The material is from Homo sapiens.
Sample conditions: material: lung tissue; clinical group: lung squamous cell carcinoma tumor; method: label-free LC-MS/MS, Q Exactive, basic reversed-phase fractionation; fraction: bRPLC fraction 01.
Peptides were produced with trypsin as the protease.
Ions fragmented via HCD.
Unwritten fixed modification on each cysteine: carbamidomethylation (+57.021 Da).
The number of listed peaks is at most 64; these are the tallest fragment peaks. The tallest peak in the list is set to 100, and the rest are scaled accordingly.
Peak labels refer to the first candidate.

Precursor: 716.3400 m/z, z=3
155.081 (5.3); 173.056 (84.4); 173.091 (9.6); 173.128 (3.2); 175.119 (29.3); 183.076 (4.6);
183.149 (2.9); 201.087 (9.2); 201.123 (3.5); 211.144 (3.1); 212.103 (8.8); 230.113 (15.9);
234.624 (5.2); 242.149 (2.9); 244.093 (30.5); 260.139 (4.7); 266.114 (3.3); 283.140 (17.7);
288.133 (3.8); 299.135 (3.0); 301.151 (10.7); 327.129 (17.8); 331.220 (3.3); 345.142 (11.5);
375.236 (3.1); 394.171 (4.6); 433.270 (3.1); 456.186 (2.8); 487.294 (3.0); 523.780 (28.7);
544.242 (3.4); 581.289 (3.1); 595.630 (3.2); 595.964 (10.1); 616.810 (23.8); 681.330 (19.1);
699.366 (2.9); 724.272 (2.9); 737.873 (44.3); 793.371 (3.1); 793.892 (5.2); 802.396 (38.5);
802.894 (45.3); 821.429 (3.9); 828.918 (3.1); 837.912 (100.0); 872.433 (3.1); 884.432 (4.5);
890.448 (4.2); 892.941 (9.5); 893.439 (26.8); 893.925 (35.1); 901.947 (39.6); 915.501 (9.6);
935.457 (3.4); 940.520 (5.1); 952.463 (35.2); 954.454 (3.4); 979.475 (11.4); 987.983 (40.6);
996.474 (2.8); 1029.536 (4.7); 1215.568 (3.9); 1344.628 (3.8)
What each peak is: internal AT-H2O (155.081), b1 (173.056), internal AT (173.091), internal SL-CO (173.128), y1 (175.119), internal AE-H2O (183.076), internal AE (201.087), internal SL (201.123), internal TQ-H2O (212.103), internal TQ (230.113), b2 (244.093), internal ATQ-H2O (283.140), internal ATQ (301.151), b3-H2O (327.129), b3 (345.142), y3 (375.236), y8^2+ (523.780), b5 (544.242), y9^2+ (581.289), y10^2+ (616.810), y11^2+ (681.330), y12^2+ (737.873), y13^2+ (802.396), y13^2+ iso1 (802.894), y14^2+ (837.912), y7-H2O (872.433), y7 (890.448), y15-H2O^2+ (892.941), y15-NH3^2+ (893.439), y15^2+ (901.947), y16^2+ (952.463), y17-NH3^2+ (979.475), y17^2+ (987.983)
Putative peptide: (carb)-EATQAEIEADRSYQHSLR
Est. probability: 99%
Runners-up: -
Modified residues: carbamylation on the N-terminus
Elemental formula: C88H139N29O34
Calculated monoisotopic mass: 2146.0039 Da
Precursor error: -2.7 ppm
Matched intensity: 83%
Protein: Laminin subunit gamma-2 (LAMC2, Q13753)
Residues: 833-850
Species: Homo sapiens